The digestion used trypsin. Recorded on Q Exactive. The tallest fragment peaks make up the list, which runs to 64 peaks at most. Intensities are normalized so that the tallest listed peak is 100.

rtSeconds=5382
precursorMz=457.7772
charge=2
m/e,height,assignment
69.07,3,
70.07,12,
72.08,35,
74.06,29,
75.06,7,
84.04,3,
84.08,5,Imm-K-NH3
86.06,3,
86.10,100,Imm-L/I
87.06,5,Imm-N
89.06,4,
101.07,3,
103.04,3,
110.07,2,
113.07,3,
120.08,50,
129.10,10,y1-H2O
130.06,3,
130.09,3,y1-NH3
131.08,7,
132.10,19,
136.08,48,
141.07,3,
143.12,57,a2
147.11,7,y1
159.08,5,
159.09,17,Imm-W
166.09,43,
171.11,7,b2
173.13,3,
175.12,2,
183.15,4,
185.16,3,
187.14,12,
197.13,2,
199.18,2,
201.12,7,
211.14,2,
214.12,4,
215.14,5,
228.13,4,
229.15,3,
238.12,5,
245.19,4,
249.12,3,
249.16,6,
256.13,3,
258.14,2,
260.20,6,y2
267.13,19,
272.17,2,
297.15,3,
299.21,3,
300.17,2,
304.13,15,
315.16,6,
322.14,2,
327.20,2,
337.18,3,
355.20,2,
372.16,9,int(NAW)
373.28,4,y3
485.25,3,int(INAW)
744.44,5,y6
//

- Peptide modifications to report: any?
  No, none to report.

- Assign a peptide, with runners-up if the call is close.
  * GINAWLLK (probable, 95%)

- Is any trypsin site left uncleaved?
  No missed cleavages.

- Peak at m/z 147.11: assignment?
  Ion y1 is the peak at m/z 147.11: the last residue (K), charge 1+.